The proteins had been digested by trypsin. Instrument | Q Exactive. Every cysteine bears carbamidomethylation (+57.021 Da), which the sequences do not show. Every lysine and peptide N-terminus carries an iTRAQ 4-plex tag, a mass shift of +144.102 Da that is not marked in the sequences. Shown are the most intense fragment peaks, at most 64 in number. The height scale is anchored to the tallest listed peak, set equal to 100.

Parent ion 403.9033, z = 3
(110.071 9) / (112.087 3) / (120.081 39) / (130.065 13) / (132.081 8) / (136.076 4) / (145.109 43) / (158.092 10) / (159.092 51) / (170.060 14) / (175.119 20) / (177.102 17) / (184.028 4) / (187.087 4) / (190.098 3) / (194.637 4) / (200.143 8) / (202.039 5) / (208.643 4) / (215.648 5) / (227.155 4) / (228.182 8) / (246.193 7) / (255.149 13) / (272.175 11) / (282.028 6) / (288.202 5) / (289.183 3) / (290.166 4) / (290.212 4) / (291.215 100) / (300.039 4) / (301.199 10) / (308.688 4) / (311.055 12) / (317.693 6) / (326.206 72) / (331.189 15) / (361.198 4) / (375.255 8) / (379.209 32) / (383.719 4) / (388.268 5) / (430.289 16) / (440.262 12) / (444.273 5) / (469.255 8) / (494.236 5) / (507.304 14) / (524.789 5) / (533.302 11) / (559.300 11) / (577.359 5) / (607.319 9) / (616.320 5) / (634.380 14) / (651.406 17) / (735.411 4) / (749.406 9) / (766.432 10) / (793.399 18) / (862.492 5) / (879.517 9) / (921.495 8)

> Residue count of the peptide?
Its length is 7 residues.

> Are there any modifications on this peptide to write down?
None to report.

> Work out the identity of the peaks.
{"112.09": "Imm-R-NH3", "120.08": "Imm-F", "145.11": "cleaved tag", "159.09": "Imm-W", "215.65": "y2-NH3++", "289.18": "y3-NH3++", "291.22": "y1", "317.69": "y4-NH3++", "326.21": "y4++", "331.19": "b1", "361.20": "internal-GFR", "383.72": "y5++", "430.29": "y2-NH3", "440.26": "y6++", "444.27": "b2", "559.30": "b3", "577.36": "y3-NH3", "616.32": "b4", "634.38": "y4-NH3", "651.41": "y4", "749.41": "y5-NH3", "766.43": "y5", "862.49": "y6-NH3", "879.52": "y6"}

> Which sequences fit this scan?
WLDGFRK [99%]

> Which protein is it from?
Cytochrome b-c1 complex subunit 7 (Uqcrb, Q9D855), residues 13 to 19.

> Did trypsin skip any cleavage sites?
n = 1; after R6.

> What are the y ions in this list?
y1, y4, y5 and y6.

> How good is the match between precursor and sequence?
m/z calculated: 403.9043. Resulting error: -2.4 ppm.